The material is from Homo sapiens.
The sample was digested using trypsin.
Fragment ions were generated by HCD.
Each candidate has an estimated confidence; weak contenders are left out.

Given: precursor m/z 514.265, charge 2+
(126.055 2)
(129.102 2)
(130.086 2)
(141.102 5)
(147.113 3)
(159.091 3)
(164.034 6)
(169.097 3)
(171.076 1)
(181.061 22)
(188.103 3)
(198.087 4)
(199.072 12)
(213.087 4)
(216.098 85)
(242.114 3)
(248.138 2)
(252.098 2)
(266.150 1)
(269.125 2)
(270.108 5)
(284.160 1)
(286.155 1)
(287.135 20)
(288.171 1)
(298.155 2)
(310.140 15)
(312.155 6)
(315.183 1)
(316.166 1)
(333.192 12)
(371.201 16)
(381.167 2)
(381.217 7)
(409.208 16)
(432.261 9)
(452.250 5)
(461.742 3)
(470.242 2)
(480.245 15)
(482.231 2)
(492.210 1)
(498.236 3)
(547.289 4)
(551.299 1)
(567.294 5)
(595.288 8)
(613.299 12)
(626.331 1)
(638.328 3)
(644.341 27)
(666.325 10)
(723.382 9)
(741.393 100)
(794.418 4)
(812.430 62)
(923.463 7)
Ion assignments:
129.102,y1-H2O
130.086,y1-NH3
141.102,internal-AP-CO
147.113,y1
159.091,imm. W
169.097,internal-AP
188.103,a2
198.087,b2-H2O
199.072,b2-NH3
213.087,internal-PD
216.098,b2
266.150,internal-APP
269.125,b3-H2O
270.108,b3-NH3
286.155,internal-VW
287.135,b3
310.140,internal-PPD
312.155,internal-PDV
315.183,y2-H2O
316.166,y2-NH3
333.192,y2
371.201,y6^2
409.208,internal-PPDV
432.261,y3
461.742,y8-H2O^2
498.236,internal-PDVW
547.289,y4
595.288,internal-PPDVW
626.331,y5-H2O
644.341,y5
723.382,y6-H2O
741.393,y6
794.418,y7-H2O
812.430,y7
923.463,y8-NH3
First choice: SQAPPDVWK
How sure: confident, 99%
Not ruled out: none in contention
Modified residues: none
Bond coverage: 7 of 8
Species: Homo sapiens
Measured neutral mass: 1026.515 Da